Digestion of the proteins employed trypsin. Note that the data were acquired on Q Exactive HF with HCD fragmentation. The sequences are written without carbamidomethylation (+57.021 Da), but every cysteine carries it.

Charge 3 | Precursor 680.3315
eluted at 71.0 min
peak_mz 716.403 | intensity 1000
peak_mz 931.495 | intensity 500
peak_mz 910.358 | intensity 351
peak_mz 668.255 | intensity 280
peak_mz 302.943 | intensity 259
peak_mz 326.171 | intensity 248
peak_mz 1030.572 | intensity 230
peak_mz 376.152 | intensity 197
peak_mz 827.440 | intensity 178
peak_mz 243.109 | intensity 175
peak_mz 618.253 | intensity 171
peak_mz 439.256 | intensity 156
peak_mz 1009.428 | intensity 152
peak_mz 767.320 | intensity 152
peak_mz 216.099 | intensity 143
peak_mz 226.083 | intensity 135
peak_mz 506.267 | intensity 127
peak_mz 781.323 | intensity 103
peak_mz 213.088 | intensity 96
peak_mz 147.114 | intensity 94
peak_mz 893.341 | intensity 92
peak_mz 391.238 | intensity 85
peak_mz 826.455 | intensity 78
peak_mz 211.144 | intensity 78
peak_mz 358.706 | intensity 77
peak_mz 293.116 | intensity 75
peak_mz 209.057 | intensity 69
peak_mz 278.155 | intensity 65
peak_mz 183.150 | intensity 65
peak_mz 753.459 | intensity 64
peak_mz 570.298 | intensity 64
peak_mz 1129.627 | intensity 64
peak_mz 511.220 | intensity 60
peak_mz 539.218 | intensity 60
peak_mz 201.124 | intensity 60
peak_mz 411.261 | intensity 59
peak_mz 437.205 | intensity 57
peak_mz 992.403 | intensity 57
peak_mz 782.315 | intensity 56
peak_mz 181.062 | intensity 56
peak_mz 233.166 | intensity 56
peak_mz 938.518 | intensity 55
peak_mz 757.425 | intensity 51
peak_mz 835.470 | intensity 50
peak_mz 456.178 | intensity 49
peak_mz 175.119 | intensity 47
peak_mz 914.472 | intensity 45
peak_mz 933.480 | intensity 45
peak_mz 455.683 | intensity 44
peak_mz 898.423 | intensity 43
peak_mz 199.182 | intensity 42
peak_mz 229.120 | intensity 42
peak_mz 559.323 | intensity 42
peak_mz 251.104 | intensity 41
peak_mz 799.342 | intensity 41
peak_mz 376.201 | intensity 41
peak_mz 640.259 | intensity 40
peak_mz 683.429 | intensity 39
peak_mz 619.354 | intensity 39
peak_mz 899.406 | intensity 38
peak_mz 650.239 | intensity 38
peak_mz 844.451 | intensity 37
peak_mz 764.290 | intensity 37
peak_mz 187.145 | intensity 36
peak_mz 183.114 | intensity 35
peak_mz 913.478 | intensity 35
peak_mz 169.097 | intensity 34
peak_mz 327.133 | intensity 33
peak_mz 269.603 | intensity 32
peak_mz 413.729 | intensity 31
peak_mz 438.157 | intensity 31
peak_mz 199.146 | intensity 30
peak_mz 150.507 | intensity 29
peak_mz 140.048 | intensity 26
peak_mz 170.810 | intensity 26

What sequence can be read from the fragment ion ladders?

The precursor, m/z 680.3315 with charge state 3+, has neutral mass 2037.973 Da.

From a start of water plus a proton (19.018), the y ions read from the C-terminal end:
y1 147.114: +128.096 = K
y2 278.155: +131.041 = M
y3 391.238: +113.083 = L/I
y4 506.267: +115.029 = D
y5 619.354: +113.087 = L/I
y6 716.403: +97.049 = P
y7 844.451: +128.048 = Q
y8 931.495: +87.044 = S
y9 1030.572: +99.077 = V
y10 1129.627: +99.055 = V
Step from the final y ion to the whole peptide (MH+): 909.35 = an unread stretch

b-ion ladder, read starting at the N-terminus, from a single proton (1.007):
b2 243.109: +242.102 = a gap that could be N + Q
b? 618.253: +375.144 = an unread stretch
b? 781.323: +163.070 = Y
b? 910.358: +129.035 = E
b? 1009.428: +99.070 = V

So far the sequence reads [242.102][375.144]YEVVSQPLDLMK, with masses in place of the unread parts. Mass does not tell L from I, so L stands for either.

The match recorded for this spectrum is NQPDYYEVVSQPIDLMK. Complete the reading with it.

242.102 = NQ (calculated 242.102)
375.144 = PDY (calculated 375.143)
Peptide mass: 2037.972 Da (calculated).

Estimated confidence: confident, 99%
Ion assignments: [(147.11, "y1"), (183.15, "int PI-CO"), (199.15, "int VV"), (201.12, "int EV-CO"), (211.14, "int PI"), (213.09, "int PD"), (216.10, "int SQ"), (226.08, "b2-NH3"), (229.12, "int EV"), (243.11, "b2"), (278.16, "y2"), (293.12, "int YE"), (326.17, "int PID"), (327.13, "int YY"), (358.71, "y6++"), (376.15, "int PDY"), (391.24, "y3"), (413.73, "y7-H2O++"), (438.16, "b4-NH3"), (439.26, "int PIDL"), (456.18, "int YYE"), (506.27, "y4"), (539.22, "int PDYY"), (570.30, "int PIDLM"), (618.25, "b5"), (619.35, "y5"), (668.26, "int PDYYE"), (716.40, "y6"), (764.29, "b6-NH3"), (781.32, "b6"), (826.46, "y7-H2O"), (827.44, "y7-NH3"), (844.45, "y7"), (893.34, "b7-NH3"), (910.36, "b7"), (913.48, "y8-H2O"), (914.47, "y8-NH3"), (931.50, "y8"), (992.40, "b8-NH3"), (1009.43, "b8"), (1030.57, "y9"), (1129.63, "y10")]